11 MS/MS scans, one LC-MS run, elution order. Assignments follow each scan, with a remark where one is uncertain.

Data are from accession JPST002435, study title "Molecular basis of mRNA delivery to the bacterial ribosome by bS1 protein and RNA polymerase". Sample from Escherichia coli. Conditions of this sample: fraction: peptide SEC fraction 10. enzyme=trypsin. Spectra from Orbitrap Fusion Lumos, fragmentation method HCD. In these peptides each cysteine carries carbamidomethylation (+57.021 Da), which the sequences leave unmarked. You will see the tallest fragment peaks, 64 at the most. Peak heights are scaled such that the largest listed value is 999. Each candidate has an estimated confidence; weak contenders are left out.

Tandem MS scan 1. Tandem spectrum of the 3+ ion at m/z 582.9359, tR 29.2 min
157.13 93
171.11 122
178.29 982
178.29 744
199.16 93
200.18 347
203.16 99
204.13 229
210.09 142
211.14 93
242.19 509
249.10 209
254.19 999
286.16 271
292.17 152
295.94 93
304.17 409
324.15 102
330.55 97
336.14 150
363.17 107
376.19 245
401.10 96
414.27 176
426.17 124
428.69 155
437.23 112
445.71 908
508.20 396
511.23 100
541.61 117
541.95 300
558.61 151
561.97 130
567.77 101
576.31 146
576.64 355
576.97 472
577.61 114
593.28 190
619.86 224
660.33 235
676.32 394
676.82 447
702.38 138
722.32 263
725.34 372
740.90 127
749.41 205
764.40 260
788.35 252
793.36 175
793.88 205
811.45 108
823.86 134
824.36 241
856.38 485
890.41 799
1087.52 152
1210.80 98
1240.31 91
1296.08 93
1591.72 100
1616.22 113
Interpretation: VAAQHSMMPAETESEK picked at isotope +1 (confidence 90%)
Calculated monoisotopic mass: 1744.7760 Da
Backbone bonds with an ion: 7 of 15
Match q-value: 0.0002
Protein: HTH-type transcriptional regulator AdiY (adiY, P33234)
Fragment ions:
157.13 93 none
171.11 122 b2
178.29 982 none
178.29 744 none
199.16 93 none
200.18 347 none
203.16 99 none
204.13 229 none
210.09 142 none
211.14 93 none
242.19 509 none
249.10 209 none
254.19 999 none
286.16 271 none
292.17 152 none
295.94 93 none
304.17 409 none
324.15 102 none
330.55 97 none
336.14 150 none
363.17 107 b7 2+
376.19 245 none
401.10 96 none
414.27 176 none
426.17 124 none
428.69 155 b8 2+
437.23 112 none
445.71 908 y8 2+
508.20 396 none
511.23 100 y9 2+
541.61 117 none
541.95 300 none
558.61 151 none
561.97 130 none
567.77 101 none
576.31 146 none
576.64 355 none
576.97 472 none
577.61 114 none
593.28 190 y5
619.86 224 none
660.33 235 none
676.32 394 none
676.82 447 none
702.38 138 none
722.32 263 y6
725.34 372 b7
740.90 127 none
749.41 205 none
764.40 260 none
788.35 252 y14 2+
793.36 175 y7
793.88 205 none
811.45 108 none
823.86 134 y15 2+
824.36 241 y15 2+ 13C
856.38 485 b8
890.41 799 y8
1087.52 152 none
1210.80 98 none
1240.31 91 none
1296.08 93 none
1591.72 100 none
1616.22 113 none

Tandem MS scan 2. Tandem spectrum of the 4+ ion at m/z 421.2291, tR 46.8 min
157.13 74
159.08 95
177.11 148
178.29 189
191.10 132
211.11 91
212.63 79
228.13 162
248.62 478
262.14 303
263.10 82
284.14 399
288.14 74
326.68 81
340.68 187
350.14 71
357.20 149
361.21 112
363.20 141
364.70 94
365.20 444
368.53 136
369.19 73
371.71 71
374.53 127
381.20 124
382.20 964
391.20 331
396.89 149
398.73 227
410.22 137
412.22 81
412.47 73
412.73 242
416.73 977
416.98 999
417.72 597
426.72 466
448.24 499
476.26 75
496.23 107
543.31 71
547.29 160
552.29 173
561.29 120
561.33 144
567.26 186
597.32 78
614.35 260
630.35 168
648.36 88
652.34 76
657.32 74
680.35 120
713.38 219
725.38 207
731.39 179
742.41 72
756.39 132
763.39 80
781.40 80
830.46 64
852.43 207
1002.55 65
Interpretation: RSHDALTAVT(-h2o)SLSVDK (confidence 65%) or RSHDALTAVTS(-h2o)LSVDK (confidence 25%)
Too few site-determining ions to place the modification firmly.
Protein: Large ribosomal subunit protein bL32 (rpmF, P0A7N5)
Fragment ions (top candidate):
157.13 74 none
159.08 95 none
177.11 148 none
178.29 189 none
191.10 132 b3 2+
211.11 91 none
212.63 79 none
228.13 162 none
248.62 478 b4 2+
262.14 303 y2
263.10 82 none
284.14 399 b5 2+
288.14 74 none
326.68 81 none
340.68 187 b6 2+
350.14 71 none
357.20 149 y7-H2O 2+
361.21 112 y3
363.20 141 none
364.70 94 none
365.20 444 none
368.53 136 none
369.19 73 none
371.71 71 none
374.53 127 b11 3+
381.20 124 b3
382.20 964 b7-H2O 2+
391.20 331 b7 2+
396.89 149 none
398.73 227 none
410.22 137 none
412.22 81 b12 3+
412.47 73 none
412.73 242 none
416.73 977 precursor-H2O 4+
416.98 999 precursor-H2O 4+ 13C
417.72 597 b8-H2O 2+
426.72 466 b8 2+
448.24 499 y4
476.26 75 b9 2+
496.23 107 b4
543.31 71 y5-H2O
547.29 160 none
552.29 173 b11-H2O 2+
561.29 120 b11 2+
561.33 144 y5
567.26 186 b5
597.32 78 none
614.35 260 none
630.35 168 y6-H2O
648.36 88 y6
652.34 76 b13-H2O 2+
657.32 74 none
680.35 120 b6
713.38 219 y7-H2O
725.38 207 none
731.39 179 y7
742.41 72 none
756.39 132 none
763.39 80 none
781.40 80 b7
830.46 64 y8
852.43 207 b8
1002.55 65 y10

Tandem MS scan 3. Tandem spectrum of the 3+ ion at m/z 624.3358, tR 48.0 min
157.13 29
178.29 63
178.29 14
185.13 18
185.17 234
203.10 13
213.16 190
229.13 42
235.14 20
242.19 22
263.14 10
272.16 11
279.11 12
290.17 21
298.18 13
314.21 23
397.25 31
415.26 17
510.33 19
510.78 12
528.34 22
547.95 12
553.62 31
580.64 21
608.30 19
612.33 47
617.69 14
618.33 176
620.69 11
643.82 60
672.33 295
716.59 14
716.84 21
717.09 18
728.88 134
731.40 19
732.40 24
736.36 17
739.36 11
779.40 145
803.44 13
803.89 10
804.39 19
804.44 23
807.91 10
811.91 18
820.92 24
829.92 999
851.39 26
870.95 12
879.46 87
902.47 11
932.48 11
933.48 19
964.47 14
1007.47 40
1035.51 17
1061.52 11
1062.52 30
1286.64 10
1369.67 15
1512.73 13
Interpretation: IVTTLGPATDRDNNLE(me)K (confidence 90%)
Calculated monoisotopic mass: 1869.9796 Da
Backbone bonds with an ion: 8 of 16
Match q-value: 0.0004
Protein: Pyruvate kinase II (pykA, P21599)
Fragment ions:
157.13 29 none
178.29 63 none
178.29 14 none
185.13 18 none
185.17 234 a2
203.10 13 internal-TT
213.16 190 b2
229.13 42 none
235.14 20 none
242.19 22 none
263.14 10 none
272.16 11 y2-H2O
279.11 12 none
290.17 21 y2
298.18 13 none
314.21 23 b3
397.25 31 b4-H2O
415.26 17 b4
510.33 19 b5-H2O
510.78 12 none
528.34 22 b5
547.95 12 none
553.62 31 y15 3+
580.64 21 none
608.30 19 none
612.33 47 none
617.69 14 none
618.33 176 precursor-H2O 3+
620.69 11 none
643.82 60 y11 2+
672.33 295 y12 2+
716.59 14 none
716.84 21 none
717.09 18 none
728.88 134 y13 2+
731.40 19 none
732.40 24 none
736.36 17 none
739.36 11 none
779.40 145 y14 2+
803.44 13 none
803.89 10 none
804.39 19 none
804.44 23 none
807.91 10 none
811.91 18 none
820.92 24 y15-H2O 2+
829.92 999 y15 2+
851.39 26 none
870.95 12 y16-NH3 2+
879.46 87 y16 2+
902.47 11 y7
932.48 11 none
933.48 19 none
964.47 14 none
1007.47 40 none
1035.51 17 none
1061.52 11 none
1062.52 30 none
1286.64 10 y11
1369.67 15 none
1512.73 13 none

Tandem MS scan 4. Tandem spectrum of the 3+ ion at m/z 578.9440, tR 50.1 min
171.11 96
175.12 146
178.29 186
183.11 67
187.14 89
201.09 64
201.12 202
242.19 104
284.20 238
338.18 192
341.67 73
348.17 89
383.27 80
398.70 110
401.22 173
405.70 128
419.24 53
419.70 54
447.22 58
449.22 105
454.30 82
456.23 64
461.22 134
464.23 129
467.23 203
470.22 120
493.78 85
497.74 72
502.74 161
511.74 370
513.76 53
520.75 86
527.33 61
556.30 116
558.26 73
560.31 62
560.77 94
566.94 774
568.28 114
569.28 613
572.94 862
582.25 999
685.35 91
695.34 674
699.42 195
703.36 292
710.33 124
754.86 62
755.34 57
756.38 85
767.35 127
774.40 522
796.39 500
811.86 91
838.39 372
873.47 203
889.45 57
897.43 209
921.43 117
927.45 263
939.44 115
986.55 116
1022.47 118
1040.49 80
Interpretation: GE(me)LHCVGATTLDEYR (confidence 85%) or other (confidence 15%)
Calculated monoisotopic mass: 1733.8043 Da
Backbone bonds with an ion: 10 of 14
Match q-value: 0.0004
Protein: Chaperone protein ClpB (clpB, P63285)
Fragment ions:
171.11 96 none
175.12 146 y1
178.29 186 none
183.11 67 none
187.14 89 none
201.09 64 b2
201.12 202 none
242.19 104 none
284.20 238 none
338.18 192 y2
341.67 73 none
348.17 89 y5 2+
383.27 80 none
398.70 110 y6 2+
401.22 173 none
405.70 128 none
419.24 53 none
419.70 54 b8 2+
447.22 58 none
449.22 105 y7 2+
454.30 82 none
456.23 64 none
461.22 134 b9-H2O 2+
464.23 129 none
467.23 203 y3
470.22 120 b9 2+
493.78 85 none
497.74 72 none
502.74 161 none
511.74 370 b10-H2O 2+
513.76 53 none
520.75 86 b10 2+
527.33 61 none
556.30 116 none
558.26 73 none
560.31 62 none
560.77 94 none
566.94 774 none
568.28 114 b11-H2O 2+
569.28 613 none
572.94 862 precursor-H2O 3+
582.25 999 y4
685.35 91 none
695.34 674 y5
699.42 195 none
703.36 292 none
710.33 124 b6
754.86 62 none
755.34 57 none
756.38 85 none
767.35 127 b7
774.40 522 none
796.39 500 y6
811.86 91 none
838.39 372 b8
873.47 203 none
889.45 57 none
897.43 209 y7
921.43 117 b9-H2O
927.45 263 none
939.44 115 b9
986.55 116 none
1022.47 118 b10-H2O
1040.49 80 b10

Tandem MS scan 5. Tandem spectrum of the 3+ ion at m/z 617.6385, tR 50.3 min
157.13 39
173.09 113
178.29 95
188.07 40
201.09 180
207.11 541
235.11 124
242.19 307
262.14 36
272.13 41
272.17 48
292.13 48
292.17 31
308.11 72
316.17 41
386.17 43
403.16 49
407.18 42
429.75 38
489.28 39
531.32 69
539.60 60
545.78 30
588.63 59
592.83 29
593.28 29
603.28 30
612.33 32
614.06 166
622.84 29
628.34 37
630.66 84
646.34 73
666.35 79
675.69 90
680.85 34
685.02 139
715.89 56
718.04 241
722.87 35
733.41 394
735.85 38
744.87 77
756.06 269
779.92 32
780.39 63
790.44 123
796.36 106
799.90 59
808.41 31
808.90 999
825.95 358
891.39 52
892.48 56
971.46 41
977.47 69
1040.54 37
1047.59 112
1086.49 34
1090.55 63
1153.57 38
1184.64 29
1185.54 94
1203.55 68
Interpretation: SFGAEDSHKFVN(deam)GVLDK (confidence 99%)
Calculated monoisotopic mass: 1849.8846 Da
Backbone bonds with an ion: 9 of 16
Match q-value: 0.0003
Protein: Transcription antitermination protein NusB (nusB, P0A782)
Fragment ions:
157.13 39 none
173.09 113 none
178.29 95 none
188.07 40 none
201.09 180 none
207.11 541 a2
235.11 124 b2
242.19 307 none
262.14 36 y2
272.13 41 internal-VN(deam)G
272.17 48 none
292.13 48 b3
292.17 31 none
308.11 72 none
316.17 41 none
386.17 43 none
403.16 49 none
407.18 42 none
429.75 38 none
489.28 39 none
531.32 69 y5
539.60 60 y15 3+
545.78 30 none
588.63 59 y16 3+
592.83 29 none
593.28 29 none
603.28 30 b11 2+
612.33 32 none
614.06 166 none
622.84 29 y11 2+
628.34 37 none
630.66 84 none
646.34 73 y6
666.35 79 none
675.69 90 none
680.85 34 none
685.02 139 none
715.89 56 none
718.04 241 none
722.87 35 none
733.41 394 none
735.85 38 none
744.87 77 y13 2+
756.06 269 none
779.92 32 none
780.39 63 y14 2+
790.44 123 none
796.36 106 none
799.90 59 y15-H2O 2+
808.41 31 none
808.90 999 y15 2+
825.95 358 none
891.39 52 none
892.48 56 y8
971.46 41 none
977.47 69 none
1040.54 37 none
1047.59 112 none
1086.49 34 none
1090.55 63 none
1153.57 38 none
1184.64 29 none
1185.54 94 none
1203.55 68 none

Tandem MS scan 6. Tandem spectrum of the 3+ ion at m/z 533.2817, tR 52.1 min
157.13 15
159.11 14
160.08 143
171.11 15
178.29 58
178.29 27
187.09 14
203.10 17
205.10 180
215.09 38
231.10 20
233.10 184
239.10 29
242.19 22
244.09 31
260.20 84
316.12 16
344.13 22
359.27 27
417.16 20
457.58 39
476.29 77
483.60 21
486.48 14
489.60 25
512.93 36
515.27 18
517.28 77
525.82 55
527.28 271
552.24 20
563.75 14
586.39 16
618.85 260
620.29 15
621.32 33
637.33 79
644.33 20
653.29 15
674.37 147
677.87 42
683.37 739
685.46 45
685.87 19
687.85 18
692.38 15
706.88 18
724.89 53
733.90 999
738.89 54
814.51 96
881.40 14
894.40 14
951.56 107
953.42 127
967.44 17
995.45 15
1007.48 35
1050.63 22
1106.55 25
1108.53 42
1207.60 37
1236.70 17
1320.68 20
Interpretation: MTEGEVHEVNIVLK (confidence 99%)
Calculated monoisotopic mass: 1596.8181 Da
Backbone bonds with an ion: 11 of 13
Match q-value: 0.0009
Protein: Translation initiation factor IF-2 (infB, P0A706)
Fragment ions:
157.13 15 none
159.11 14 none
160.08 143 none
171.11 15 none
178.29 58 none
178.29 27 none
187.09 14 none
203.10 17 internal-TE-CO
205.10 180 a2
215.09 38 b2-H2O
231.10 20 internal-TE
233.10 184 b2
239.10 29 none
242.19 22 y2-H2O
244.09 31 none
260.20 84 y2
316.12 16 internal-EGE
344.13 22 b3-H2O
359.27 27 y3
417.16 20 internal-TEGE
457.58 39 none
476.29 77 y8 2+
483.60 21 none
486.48 14 none
489.60 25 y13 3+
512.93 36 none
515.27 18 none
517.28 77 none
525.82 55 y9 2+
527.28 271 precursor-H2O 3+
552.24 20 none
563.75 14 b10 2+
586.39 16 y5
618.85 260 y11 2+
620.29 15 b11 2+
621.32 33 none
637.33 79 none
644.33 20 none
653.29 15 none
674.37 147 y12-H2O 2+
677.87 42 none
683.37 739 y12 2+
685.46 45 y6
685.87 19 none
687.85 18 none
692.38 15 none
706.88 18 none
724.89 53 y13-H2O 2+
733.90 999 y13 2+
738.89 54 none
814.51 96 y7
881.40 14 none
894.40 14 none
951.56 107 y8
953.42 127 none
967.44 17 none
995.45 15 none
1007.48 35 none
1050.63 22 y9
1106.55 25 none
1108.53 42 none
1207.60 37 none
1236.70 17 y11
1320.68 20 none

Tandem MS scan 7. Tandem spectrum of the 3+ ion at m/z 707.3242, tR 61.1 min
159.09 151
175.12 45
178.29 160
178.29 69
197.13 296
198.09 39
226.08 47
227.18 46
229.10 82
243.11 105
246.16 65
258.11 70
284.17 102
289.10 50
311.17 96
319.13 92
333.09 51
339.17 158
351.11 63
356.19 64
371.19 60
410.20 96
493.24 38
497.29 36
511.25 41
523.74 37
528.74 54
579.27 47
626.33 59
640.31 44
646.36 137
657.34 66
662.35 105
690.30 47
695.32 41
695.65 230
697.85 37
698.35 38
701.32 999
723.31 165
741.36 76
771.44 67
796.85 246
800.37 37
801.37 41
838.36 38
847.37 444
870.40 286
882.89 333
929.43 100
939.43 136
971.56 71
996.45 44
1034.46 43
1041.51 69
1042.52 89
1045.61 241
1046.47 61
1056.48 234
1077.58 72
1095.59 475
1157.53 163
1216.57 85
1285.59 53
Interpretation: no reliable match

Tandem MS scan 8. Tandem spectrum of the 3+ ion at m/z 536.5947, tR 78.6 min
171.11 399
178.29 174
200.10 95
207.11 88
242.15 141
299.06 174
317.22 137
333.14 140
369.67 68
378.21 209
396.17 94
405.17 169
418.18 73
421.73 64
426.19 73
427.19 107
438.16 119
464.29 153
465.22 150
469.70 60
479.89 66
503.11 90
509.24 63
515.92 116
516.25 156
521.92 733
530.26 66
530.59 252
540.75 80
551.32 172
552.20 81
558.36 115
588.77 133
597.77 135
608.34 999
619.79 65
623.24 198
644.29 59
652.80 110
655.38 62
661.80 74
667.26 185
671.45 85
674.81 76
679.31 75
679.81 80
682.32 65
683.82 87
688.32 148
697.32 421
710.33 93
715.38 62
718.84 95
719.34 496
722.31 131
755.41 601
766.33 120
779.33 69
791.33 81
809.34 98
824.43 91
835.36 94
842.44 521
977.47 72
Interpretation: GLAQGTDVSFGSFGLK, carrying an aluminium ion in place of three protons (+23.958 Da) at an undetermined site (confidence 90%)
Protein: Large ribosomal subunit protein uL16 (rplP, P0ADY9)
Fragment ions:
171.11 399 b2
178.29 174 none
200.10 95 internal-AQ
207.11 88 none
242.15 141 b3
299.06 174 none
317.22 137 y3
333.14 140 none
369.67 68 none
378.21 209 y7 2+
396.17 94 none
405.17 169 none
418.18 73 none
421.73 64 y8 2+
426.19 73 none
427.19 107 none
438.16 119 none
464.29 153 y4
465.22 150 none
469.70 60 none
479.89 66 y14 3+
503.11 90 none
509.24 63 none
515.92 116 none
516.25 156 none
521.92 733 none
530.26 66 none
530.59 252 precursor-H2O 3+
540.75 80 y10 2+
551.32 172 y5
552.20 81 none
558.36 115 none
588.77 133 none
597.77 135 none
608.34 999 y6
619.79 65 y12 2+
623.24 198 none
644.29 59 none
652.80 110 none
655.38 62 none
661.80 74 none
667.26 185 b7
671.45 85 none
674.81 76 y13-H2O 2+
679.31 75 none
679.81 80 none
682.32 65 none
683.82 87 y13 2+
688.32 148 none
697.32 421 none
710.33 93 y14-H2O 2+
715.38 62 none
718.84 95 none
719.34 496 y14 2+
722.31 131 none
755.41 601 y7
766.33 120 b8
779.33 69 none
791.33 81 none
809.34 98 none
824.43 91 y8-H2O
835.36 94 b9-H2O
842.44 521 y8
977.47 72 none

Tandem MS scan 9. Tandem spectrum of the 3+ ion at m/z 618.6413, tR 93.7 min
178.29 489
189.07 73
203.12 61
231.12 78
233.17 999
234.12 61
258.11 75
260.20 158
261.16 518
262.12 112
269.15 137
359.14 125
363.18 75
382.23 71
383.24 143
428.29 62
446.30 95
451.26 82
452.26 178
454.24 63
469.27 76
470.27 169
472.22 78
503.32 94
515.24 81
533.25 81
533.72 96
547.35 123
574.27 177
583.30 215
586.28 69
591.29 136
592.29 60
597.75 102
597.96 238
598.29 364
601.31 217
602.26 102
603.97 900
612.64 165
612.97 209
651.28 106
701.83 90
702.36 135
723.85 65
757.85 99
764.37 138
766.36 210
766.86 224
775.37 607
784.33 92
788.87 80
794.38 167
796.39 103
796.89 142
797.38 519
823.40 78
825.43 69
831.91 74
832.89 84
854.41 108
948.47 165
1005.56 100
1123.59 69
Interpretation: FLFNNGYADQITSVLK plus an aluminium ion in place of three protons (+23.958 Da), site not determined (confidence 40%) or other (confidence 60%)
Fragment ions:
178.29 489 none
189.07 73 none
203.12 61 none
231.12 78 none
233.17 999 a2
234.12 61 none
258.11 75 none
260.20 158 y2
261.16 518 b2
262.12 112 none
269.15 137 none
359.14 125 none
363.18 75 none
382.23 71 none
383.24 143 none
428.29 62 y4-H2O
446.30 95 y4
451.26 82 none
452.26 178 none
454.24 63 none
469.27 76 none
470.27 169 none
472.22 78 none
503.32 94 none
515.24 81 none
533.25 81 none
533.72 96 none
547.35 123 y5
574.27 177 none
583.30 215 none
586.28 69 none
591.29 136 none
592.29 60 none
597.75 102 none
597.96 238 none
598.29 364 none
601.31 217 none
602.26 102 none
603.97 900 none
612.64 165 precursor-H2O 3+
612.97 209 precursor-NH3 3+
651.28 106 none
701.83 90 none
702.36 135 none
723.85 65 y13 2+
757.85 99 none
764.37 138 none
766.36 210 none
766.86 224 none
775.37 607 none
784.33 92 none
788.87 80 y14-NH3 2+
794.38 167 none
796.39 103 none
796.89 142 none
797.38 519 y14 2+
823.40 78 none
825.43 69 none
831.91 74 none
832.89 84 none
854.41 108 none
948.47 165 none
1005.56 100 none
1123.59 69 none

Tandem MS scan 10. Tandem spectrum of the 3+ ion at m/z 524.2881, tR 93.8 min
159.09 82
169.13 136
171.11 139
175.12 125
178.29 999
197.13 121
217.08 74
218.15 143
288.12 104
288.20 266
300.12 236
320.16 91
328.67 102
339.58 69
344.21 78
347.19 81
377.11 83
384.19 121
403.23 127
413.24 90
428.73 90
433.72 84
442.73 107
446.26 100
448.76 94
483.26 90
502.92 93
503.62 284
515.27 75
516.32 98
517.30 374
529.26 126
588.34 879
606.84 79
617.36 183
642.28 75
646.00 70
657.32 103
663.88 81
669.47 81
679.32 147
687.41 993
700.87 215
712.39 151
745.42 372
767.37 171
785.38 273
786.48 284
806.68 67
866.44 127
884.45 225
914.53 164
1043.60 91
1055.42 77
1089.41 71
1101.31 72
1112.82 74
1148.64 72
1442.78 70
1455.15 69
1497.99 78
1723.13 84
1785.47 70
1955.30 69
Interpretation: GLTDAAQQVVAAVE(me)GK (confidence 50%) or GLTDAAQQVVAAVEGK(me) (confidence 15%) or other (confidence 35%)
Too few site-determining ions to place the modification firmly.
Fragment ions (top candidate):
159.09 82 none
169.13 136 none
171.11 139 b2
175.12 125 none
178.29 999 none
197.13 121 none
217.08 74 internal-TD
218.15 143 none
288.12 104 internal-TDA
288.20 266 none
300.12 236 none
320.16 91 none
328.67 102 none
339.58 69 none
344.21 78 y7 2+
347.19 81 y3
377.11 83 none
384.19 121 none
403.23 127 none
413.24 90 none
428.73 90 none
433.72 84 none
442.73 107 none
446.26 100 y4
448.76 94 y9-H2O 2+
483.26 90 none
502.92 93 none
503.62 284 none
515.27 75 none
516.32 98 none
517.30 374 y5
529.26 126 b6
588.34 879 y6
606.84 79 none
617.36 183 none
642.28 75 none
646.00 70 none
657.32 103 b7
663.88 81 none
669.47 81 none
679.32 147 none
687.41 993 y7
700.87 215 y14 2+
712.39 151 none
745.42 372 none
767.37 171 b8-H2O
785.38 273 b8
786.48 284 y8
806.68 67 none
866.44 127 b9-H2O
884.45 225 b9
914.53 164 y9
1043.60 91 none
1055.42 77 none
1089.41 71 none
1101.31 72 none
1112.82 74 none
1148.64 72 none
1442.78 70 none
1455.15 69 none
1497.99 78 none
1723.13 84 none
1785.47 70 none
1955.30 69 none

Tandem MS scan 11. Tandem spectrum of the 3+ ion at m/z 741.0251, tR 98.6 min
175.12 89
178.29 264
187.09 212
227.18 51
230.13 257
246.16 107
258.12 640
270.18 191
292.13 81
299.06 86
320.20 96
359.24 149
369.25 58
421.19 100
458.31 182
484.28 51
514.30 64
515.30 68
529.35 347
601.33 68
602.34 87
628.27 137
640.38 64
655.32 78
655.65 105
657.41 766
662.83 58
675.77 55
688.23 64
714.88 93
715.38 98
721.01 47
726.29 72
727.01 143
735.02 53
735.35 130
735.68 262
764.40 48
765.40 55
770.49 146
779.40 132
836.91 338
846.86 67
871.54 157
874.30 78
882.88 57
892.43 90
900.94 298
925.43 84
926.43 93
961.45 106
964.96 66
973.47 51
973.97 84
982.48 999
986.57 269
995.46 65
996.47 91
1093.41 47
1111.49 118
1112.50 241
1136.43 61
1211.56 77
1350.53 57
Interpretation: AWYQDEGYTVDTIQAVLAR plus a sodium ion in place of a proton (+21.982 Da), site not determined (confidence 90%)
Protein: Glycine--tRNA ligase beta subunit (glyS, P67031)
Fragment ions:
175.12 89 y1
178.29 264 none
187.09 212 none
227.18 51 none
230.13 257 a2
246.16 107 y2
258.12 640 b2
270.18 191 none
292.13 81 internal-YQ
299.06 86 none
320.20 96 none
359.24 149 y3
369.25 58 none
421.19 100 b3
458.31 182 y4
484.28 51 none
514.30 64 none
515.30 68 none
529.35 347 y5
601.33 68 none
602.34 87 none
628.27 137 none
640.38 64 y6-NH3
655.32 78 y17 3+
655.65 105 y17 3+ 13C
657.41 766 y6
662.83 58 none
675.77 55 none
688.23 64 none
714.88 93 none
715.38 98 none
721.01 47 none
726.29 72 none
727.01 143 none
735.02 53 precursor-H2O 3+
735.35 130 precursor-NH3 3+
735.68 262 precursor-NH3 3+ 13C
764.40 48 none
765.40 55 none
770.49 146 y7
779.40 132 y14 2+
836.91 338 y15 2+
846.86 67 none
871.54 157 y8
874.30 78 none
882.88 57 none
892.43 90 y16-NH3 2+
900.94 298 y16 2+
925.43 84 none
926.43 93 none
961.45 106 none
964.96 66 none
973.47 51 y17-H2O 2+
973.97 84 y17-NH3 2+
982.48 999 y17 2+
986.57 269 y9
995.46 65 none
996.47 91 none
1093.41 47 none
1111.49 118 none
1112.50 241 none
1136.43 61 b9
1211.56 77 none
1350.53 57 b11